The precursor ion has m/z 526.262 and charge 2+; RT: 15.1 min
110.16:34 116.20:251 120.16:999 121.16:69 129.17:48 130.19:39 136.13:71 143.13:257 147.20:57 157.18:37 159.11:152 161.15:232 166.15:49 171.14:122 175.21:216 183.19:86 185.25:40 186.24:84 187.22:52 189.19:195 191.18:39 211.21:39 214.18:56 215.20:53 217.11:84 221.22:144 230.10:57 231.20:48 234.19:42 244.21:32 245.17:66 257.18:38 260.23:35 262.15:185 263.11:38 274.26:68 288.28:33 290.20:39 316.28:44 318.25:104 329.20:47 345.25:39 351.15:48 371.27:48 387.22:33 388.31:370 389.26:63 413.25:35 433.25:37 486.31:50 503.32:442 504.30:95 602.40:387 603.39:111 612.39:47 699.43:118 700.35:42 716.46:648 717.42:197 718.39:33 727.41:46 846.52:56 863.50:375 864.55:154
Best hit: STFNVDNVR
Probability: 99%
Other contenders: none
Formula: C44H70N14O16 | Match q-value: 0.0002 | From protein: T-complex protein 1 subunit theta (551436, A0A7M7RAP2) | Observed mass: 1050.509 Da | Residues whose order the peaks leave open: S1-T2
Peak annotations: 120.16 -> immonium F | 716.46 -> y6 | 503.32 -> y4 | 602.40 -> y5 | 863.50 -> y7 | 388.31 -> y3 | 161.15 -> a2 | 175.21 -> y1 | 717.42 -> y6 13C | 189.19 -> b2 | 864.55 -> y7 13C | 171.14 -> b2-H2O | 699.43 -> y6-NH3 | 603.39 -> y5 13C | 318.25 -> b3-H2O | 504.30 -> y4 13C | 274.26 -> y2 | 389.26 -> y3 13C | 846.52 -> y7-NH3 | 486.31 -> y4-NH3 | 371.27 -> y3-NH3 | 700.35 -> y6-NH3 13C | 257.18 -> y2-NH3 | 433.25 -> b4-NH3 | 157.18 -> y1-H2O

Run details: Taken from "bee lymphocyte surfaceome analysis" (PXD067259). Taxonomy: Apis mellifera. Sample conditions: material: hemocytes; extract: cell-surface tryptic shaving peptides. Enzyme used for proteolysis: trypsin. Instrument used: Orbitrap Exploris 240. Fragmentation used: HCD. Expect fragment mass errors of up to 0.5 m/z.